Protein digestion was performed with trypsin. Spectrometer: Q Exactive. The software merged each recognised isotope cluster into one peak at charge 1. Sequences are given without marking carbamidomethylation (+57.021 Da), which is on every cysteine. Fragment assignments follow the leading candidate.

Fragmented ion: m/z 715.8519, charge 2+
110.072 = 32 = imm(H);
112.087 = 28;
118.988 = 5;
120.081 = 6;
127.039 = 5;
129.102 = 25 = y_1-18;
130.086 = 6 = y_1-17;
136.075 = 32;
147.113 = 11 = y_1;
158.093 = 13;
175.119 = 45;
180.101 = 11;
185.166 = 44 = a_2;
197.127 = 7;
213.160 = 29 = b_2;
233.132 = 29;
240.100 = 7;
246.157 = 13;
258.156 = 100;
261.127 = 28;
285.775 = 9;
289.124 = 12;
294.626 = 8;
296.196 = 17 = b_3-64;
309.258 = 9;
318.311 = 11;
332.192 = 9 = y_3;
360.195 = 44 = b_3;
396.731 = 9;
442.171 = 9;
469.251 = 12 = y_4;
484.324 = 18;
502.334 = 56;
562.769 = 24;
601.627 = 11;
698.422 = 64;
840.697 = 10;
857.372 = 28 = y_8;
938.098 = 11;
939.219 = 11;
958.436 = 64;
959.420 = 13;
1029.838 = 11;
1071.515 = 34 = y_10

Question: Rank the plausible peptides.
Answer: VLM[Oxidation]ITGSDEHGQK, 0.99

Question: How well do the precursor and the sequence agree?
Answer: Since the calculated m/z is 715.8508, the error works out to +1.5 ppm.